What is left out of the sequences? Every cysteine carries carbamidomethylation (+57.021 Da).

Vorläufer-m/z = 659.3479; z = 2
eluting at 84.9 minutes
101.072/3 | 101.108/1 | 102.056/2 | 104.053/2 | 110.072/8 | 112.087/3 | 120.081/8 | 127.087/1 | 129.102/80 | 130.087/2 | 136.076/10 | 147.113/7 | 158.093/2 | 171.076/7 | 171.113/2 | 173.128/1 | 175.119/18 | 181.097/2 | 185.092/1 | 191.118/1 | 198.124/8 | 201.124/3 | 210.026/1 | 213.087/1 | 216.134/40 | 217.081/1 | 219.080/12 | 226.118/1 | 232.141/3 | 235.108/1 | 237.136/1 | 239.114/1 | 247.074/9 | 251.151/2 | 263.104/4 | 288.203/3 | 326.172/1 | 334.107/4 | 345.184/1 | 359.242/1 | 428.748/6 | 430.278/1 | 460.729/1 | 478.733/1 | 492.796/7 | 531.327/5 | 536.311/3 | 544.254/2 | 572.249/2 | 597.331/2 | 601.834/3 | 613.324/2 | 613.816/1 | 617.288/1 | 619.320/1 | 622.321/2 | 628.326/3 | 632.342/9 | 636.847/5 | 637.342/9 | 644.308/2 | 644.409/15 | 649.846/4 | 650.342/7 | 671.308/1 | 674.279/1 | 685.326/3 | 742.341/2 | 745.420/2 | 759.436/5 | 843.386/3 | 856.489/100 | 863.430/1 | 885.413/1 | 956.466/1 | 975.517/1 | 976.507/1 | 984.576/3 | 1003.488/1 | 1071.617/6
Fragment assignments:
| m/z | ion |
|---|---|
| 175.119 | y1 +R |
| 288.203 | y2 +L |
| 359.242 | y3 +A |
| 430.278 | y4 +A |
| 531.327 | y5 +T |
| 644.409 | y6 +L |
| 759.436 | y7 +D |
| 856.489 | y8 +P |
| 428.748 | y8²⁺ |
| 984.576 | y9 +K |
| 492.796 | y9²⁺ |
| 1071.617 | y10 +S |
| 536.311 | y10²⁺ |
| 601.834 | y11²⁺ +M |
| 247.074 | b2 +DM |
| 334.107 | b3 +S |
| 674.279 | b6 +KPD |
| 158.093 | y1-NH3 |
| 219.080 | a2 |
| 650.342 | prec-H2O²⁺ |
| 185.092 | PD-CO internal |
| 198.124 | SK-H2O internal |
| 213.087 | PD internal |
| 216.134 | SK internal |
| 326.172 | PDL internal |
| 101.108 | immonium K |
| 104.053 | immonium M |
| 112.087 | immonium R-NH3 |
Likeliest peptide: DMSKPDLTAALR (very high, 99%)
Modified residues: none | Theoretical neutral mass: 1316.6758 Da | Intensity explained: 55% | Protein's organism: Homo sapiens | Neutral mass: 1316.681 Da | Residues whose order the peaks leave open: none

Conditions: Organism of origin: Homo sapiens. Fragmentation by HCD.